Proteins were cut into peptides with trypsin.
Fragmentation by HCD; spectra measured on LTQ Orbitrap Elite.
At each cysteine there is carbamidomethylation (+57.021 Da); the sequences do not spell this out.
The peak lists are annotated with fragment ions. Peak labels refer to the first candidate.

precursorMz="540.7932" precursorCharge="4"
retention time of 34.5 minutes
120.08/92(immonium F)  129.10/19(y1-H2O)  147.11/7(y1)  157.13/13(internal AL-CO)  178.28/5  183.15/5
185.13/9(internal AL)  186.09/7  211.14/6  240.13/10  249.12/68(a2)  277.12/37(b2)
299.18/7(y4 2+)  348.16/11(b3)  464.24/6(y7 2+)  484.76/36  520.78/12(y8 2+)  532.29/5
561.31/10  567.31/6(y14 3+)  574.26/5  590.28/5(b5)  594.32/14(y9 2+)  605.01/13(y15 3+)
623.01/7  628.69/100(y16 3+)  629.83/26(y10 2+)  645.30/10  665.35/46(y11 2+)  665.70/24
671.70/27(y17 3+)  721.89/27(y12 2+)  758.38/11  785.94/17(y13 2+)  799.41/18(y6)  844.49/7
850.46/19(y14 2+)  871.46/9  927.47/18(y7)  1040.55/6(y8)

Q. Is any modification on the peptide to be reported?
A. Negative.

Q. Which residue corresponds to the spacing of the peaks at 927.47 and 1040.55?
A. A difference of 113.08 is observed; it matches leucine or isoleucine (L/I), residue mass 113.08.

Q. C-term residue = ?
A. Lysine, written K.

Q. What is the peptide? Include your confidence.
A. {"FEALEKIAAFLQSDRFFK": "99%"}

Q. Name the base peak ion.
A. The peak at m/z 628.69 is assigned to y16 3+, which represents the last 16 residues (ALEKIAAFLQSDRFFK), charge 3+.